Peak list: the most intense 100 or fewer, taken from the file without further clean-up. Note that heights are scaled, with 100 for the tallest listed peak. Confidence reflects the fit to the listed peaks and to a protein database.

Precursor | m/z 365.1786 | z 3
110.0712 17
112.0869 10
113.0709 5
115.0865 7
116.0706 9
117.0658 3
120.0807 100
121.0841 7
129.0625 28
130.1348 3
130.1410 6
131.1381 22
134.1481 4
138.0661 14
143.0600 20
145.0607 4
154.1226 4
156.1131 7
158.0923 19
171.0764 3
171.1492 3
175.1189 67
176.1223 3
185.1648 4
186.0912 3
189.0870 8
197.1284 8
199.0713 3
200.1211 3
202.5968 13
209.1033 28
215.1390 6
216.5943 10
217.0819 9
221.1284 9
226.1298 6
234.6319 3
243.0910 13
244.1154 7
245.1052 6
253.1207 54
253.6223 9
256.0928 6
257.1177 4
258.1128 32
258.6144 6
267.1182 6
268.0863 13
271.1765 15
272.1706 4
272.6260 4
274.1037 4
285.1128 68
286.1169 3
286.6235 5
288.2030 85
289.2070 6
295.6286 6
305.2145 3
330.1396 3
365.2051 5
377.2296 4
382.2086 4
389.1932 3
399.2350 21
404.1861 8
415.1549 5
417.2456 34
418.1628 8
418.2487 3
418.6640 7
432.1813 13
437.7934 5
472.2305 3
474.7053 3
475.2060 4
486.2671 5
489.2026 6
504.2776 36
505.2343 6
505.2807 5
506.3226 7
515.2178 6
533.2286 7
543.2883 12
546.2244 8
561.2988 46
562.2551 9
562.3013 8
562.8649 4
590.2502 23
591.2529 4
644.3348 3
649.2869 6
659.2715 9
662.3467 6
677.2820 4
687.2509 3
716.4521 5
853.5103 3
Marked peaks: 175.1189 -> y1 +R; 504.2776 -> y4 +EIS; 662.3467 -> y6 +GT; 432.1813 -> b3 +[+42.0106]-M[+15.9949]EI; 489.2026 -> b4 +G; 590.2502 -> b5 +T; 158.0923 -> y1-17; 486.2671 -> y4-18; 644.3348 -> y6-18; 404.1861 -> a3; 562.2551 -> a5; 112.0869 -> immonium R-17; 130.1348 -> reporter ion; 130.1410 -> reporter ion; 131.1381 -> reporter ion; 134.1481 -> reporter ion; 176.1223 -> y1 isotope; 505.2807 -> y4 isotope; 591.2529 -> b5 isotope
First choice: [+42.0106]-M[+15.9949]EIGTEISR
Match probability: 85%
Alternatives: [+42.0106]-M[+15.9949]EIGTESIR (confidence 10%)
Monoisotopic mass: 1092.5121 Da
Error: +1.7 ppm
Share of listed intensity explained: 21%
Backbone bonds with an ion: 4 of 8
Residues the ladder does not order: M1-I3, E6-S8

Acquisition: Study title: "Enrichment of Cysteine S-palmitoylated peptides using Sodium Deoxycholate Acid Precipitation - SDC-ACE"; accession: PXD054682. Species listed for the study: Acyrthosiphon pisum and Mus musculus. Sample conditions: material: tissue membrane protein fraction (pooled TMT mix of six tissues); tmt channels: kidney, heart, brain, liver, brown adipose tissue, white adipose tissue (2 replicates each), tissue mixture; extract: SDC-ACE enriched de-palmitoylated peptides; method: TMTpro labelling, high pH RP fractionation, Orbitrap Exploris 480, HCD; fraction: high pH fraction 04. The digestion used trypsin. Fragmentation by HCD.